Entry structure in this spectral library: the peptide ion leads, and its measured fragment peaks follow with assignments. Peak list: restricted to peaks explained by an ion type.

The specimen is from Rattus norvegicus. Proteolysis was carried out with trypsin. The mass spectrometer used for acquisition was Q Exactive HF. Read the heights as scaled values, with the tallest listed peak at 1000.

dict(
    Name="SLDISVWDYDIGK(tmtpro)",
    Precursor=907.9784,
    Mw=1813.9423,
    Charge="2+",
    mzs=np.array([136.076,159.092,173.128,201.123,229.118,298.140,302.113,305.214,316.150,401.239,429.234,451.320,498.256,508.341,516.266,580.204,597.324,621.425,736.452,899.515,1014.542,1200.622,1299.691,1386.722]),
    intensities=np.array([63,144,281,452,133,203,107,89,910,95,78,259,118,1000,93,90,62,519,456,448,522,699,114,140]),
    assignment=["immonium Y","immonium W","a2","b2","LD internal","b3-H2O","WD internal","intact tag","b3","a4","b4","y1","b5-H2O","y2","b5","WDYD internal","b6-H2O","y3","y4","y5","y6","y7","y8","y9"]
)
P(correct): 99%